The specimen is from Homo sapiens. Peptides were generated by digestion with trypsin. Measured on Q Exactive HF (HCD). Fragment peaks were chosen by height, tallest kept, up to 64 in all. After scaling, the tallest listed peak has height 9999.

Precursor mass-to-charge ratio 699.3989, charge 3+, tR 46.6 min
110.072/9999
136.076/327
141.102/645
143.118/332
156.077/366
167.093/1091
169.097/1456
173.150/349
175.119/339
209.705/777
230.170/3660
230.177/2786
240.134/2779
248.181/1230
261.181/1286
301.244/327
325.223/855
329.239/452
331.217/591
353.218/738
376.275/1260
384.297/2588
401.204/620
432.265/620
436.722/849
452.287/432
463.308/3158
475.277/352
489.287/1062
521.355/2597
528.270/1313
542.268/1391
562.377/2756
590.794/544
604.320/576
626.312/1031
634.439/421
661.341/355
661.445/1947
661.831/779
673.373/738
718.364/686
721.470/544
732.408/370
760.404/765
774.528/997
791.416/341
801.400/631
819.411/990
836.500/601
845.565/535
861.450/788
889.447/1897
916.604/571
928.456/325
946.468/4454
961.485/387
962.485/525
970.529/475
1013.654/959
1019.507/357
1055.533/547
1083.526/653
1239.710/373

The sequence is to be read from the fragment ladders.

The neutral mass calculated from the precursor m/z 699.3989 and charge 3+ is 2095.175 Da.

y series from the C-terminal end, starting value H2O + H+ (19.018):
y1 376.275: +357.257 = K(+229.16)
y2 463.308: +87.033 = S
y3 562.377: +99.069 = V
y4 661.445: +99.068 = V
y5 774.528: +113.083 = L/I
y6 845.565: +71.037 = A
y7 916.604: +71.039 = A
y8 1013.654: +97.050 = P
Interval from the last y ion to the full peptide (MH+): 1082.53 = unidentified residues

Starting from a proton (1.007), the b series reads from the N-terminus:
b1 331.217: +330.210 = T with the terminal +229.16
b2 432.265: +101.048 = T
b3 489.287: +57.022 = G
b5 673.373: +184.086 = a gap consistent with P + S
b6 760.404: +87.031 = S
b7 889.447: +129.043 = E
b8 946.468: +57.021 = G
b9 1083.526: +137.058 = H

What the steps support is [TMT6plex]-TTG[184.086 Da]SEGHPAALVVSK[TMT6plex]; they leave the rest open. Any L could be I.

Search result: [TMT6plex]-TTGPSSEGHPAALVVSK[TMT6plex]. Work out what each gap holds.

184.086 Da is PS, whose residues add up to 184.085.
Calculated mass 2095.168 Da; observed 2095.175 Da.

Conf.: almost certain
Peak labels: y1 (376.275) | y2 (463.308) | y3 (562.377) | y4 (661.445) | y5 (774.528) | y6 (845.565) | y7 (916.604) | y8 (1013.654) | b1 (331.217) | b2 (432.265) | b3 (489.287) | b5 (673.373) | b6 (760.404) | b7 (889.447) | b8 (946.468) | b9 (1083.526) | b9^2+ (542.268) | b10^2+ (590.794) | b11^2+ (626.312) | b12^2+ (661.831) | b8-18 (928.456) | a6 (732.408) | a7 (861.450) | a9 (1055.533) | internal-PA-28 (141.102) | internal-PA (169.097) | internal-PAA (240.134) | internal-PAAL (353.218) | internal-PAALV (452.287) | H immonium (110.072) | whole tag (230.170)